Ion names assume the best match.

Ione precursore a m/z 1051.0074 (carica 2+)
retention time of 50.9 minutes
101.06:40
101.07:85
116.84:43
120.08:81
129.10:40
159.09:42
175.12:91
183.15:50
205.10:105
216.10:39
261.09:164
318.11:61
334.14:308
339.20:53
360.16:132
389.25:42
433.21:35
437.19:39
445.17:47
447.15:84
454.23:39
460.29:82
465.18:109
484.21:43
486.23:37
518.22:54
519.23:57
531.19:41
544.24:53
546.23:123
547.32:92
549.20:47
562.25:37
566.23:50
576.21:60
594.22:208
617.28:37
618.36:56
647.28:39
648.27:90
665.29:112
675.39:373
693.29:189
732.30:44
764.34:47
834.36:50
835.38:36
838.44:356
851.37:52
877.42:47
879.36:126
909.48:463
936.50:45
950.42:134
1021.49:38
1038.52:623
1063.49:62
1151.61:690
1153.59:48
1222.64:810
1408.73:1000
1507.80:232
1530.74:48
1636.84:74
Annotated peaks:
- y1, 175.12
- y3, 389.25
- y4, 460.29
- y5, 547.32
- y6, 618.36
- y7, 675.39
- y8, 838.44
- y9, 909.48
- y10, 1038.52
- y11, 1151.61
- y12, 1222.64
- y13, 1408.73
- y14, 1507.80
- y15, 1636.84
- b2, 205.10
- b3, 334.14
- b4, 465.18
- b5, 594.22
- b6, 693.29
- b7, 879.36
- b8, 950.42
- b9, 1063.49
- y10-NH3, 1021.49
- b5-H2O, 576.21
- a4, 437.19
- a5, 566.23
- a6, 665.29
- int. GAS, 216.10
- int. EM, 261.09
- int. GEM, 318.11
- int. MEV, 360.16
- int. GEME, 447.15
- F immonium, 120.08
- W immonium, 159.09
Assignment: FGEMEVWALEAYGASATLR
Estimated probability: 99%
PTMs: none | Calculated monoisotopic mass: 2099.9986 Da | Cleavages seen: 16 of 18 | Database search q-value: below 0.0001 | Species: Cellulophaga lytica

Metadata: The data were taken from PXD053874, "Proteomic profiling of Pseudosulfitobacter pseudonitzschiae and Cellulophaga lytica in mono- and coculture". Species in the dataset: Cellulophaga lytica and Pseudosulfitobacter pseudonitzschiae. Enzymatic digestion was performed using trypsin. Mass spectrometer Orbitrap Exploris 480, fragmentation HCD.